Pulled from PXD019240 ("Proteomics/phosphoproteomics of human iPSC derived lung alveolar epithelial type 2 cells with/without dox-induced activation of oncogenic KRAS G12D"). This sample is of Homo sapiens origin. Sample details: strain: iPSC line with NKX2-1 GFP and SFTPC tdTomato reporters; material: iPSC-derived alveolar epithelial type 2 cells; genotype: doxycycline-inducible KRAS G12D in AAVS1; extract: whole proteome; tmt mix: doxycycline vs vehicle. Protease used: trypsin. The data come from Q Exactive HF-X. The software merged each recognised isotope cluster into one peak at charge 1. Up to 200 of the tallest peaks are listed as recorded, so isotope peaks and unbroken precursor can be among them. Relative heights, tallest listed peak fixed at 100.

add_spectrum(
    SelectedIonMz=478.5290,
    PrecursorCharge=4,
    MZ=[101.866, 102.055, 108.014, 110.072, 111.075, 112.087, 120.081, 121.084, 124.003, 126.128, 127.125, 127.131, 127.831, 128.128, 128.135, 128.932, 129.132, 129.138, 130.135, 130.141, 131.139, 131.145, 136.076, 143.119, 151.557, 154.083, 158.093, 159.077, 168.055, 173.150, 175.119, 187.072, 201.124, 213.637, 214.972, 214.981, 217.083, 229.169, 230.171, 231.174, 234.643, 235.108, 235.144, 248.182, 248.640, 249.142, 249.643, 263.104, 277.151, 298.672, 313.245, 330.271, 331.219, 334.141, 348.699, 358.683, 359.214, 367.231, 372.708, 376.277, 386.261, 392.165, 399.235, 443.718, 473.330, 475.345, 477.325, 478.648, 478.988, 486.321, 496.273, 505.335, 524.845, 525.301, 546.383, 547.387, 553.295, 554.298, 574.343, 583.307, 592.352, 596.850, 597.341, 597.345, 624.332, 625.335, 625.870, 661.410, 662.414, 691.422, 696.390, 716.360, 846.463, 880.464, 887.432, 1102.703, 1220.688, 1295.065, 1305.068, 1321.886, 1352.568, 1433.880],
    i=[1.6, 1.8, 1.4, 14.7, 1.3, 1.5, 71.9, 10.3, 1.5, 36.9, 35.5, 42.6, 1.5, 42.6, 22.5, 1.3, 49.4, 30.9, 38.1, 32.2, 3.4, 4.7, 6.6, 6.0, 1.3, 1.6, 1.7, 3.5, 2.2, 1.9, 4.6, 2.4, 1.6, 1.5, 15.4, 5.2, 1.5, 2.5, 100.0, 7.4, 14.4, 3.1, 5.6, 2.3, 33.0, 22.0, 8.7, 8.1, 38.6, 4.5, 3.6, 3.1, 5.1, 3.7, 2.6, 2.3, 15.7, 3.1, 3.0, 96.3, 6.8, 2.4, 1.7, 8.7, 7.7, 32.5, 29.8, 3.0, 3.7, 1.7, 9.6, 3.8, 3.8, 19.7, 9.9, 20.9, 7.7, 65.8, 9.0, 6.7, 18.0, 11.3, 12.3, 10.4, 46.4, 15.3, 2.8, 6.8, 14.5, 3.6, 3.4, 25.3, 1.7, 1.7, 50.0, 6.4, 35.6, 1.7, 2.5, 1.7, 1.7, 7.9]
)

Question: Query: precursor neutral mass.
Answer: It comes to 1910.087 Da, via (m/z − 1.00728) × 4.

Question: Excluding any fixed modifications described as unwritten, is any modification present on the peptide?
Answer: Yes, this peptide carries a TMT 6/10/11-plex tag on K8 and a TMT 6/10/11-plex tag on K12.

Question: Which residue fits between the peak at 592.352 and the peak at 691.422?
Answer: The peaks are 99.070 apart, matching valine (V) with residue mass 99.068.

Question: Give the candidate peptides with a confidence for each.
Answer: IRETTDFK(tmt)VDTK(tmt)
Chance of being right: 99%

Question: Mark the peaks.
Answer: 102.055: imm. E, 112.087: imm. R-NH3, 120.081: imm. F, 121.084: imm. F M+1, 126.128: tag reporter, 127.125: tag reporter, 127.131: tag reporter, 128.128: tag reporter, 128.135: tag reporter, 129.132: tag reporter, 129.138: tag reporter, 130.135: tag reporter, 130.141: tag reporter, 131.139: tag reporter, 131.145: tag reporter, 230.171: cleaved tag, 231.174: cleaved tag M+1, 358.683: b6++, 376.277: y1, 399.235: b3, 524.845: y5++, 574.343: y3-H2O, 592.352: y3, 691.422: y4, 716.360: b6, 1220.688: b8

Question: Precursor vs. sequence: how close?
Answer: By calculation the m/z is 478.5292, which means an error of -0.5 ppm.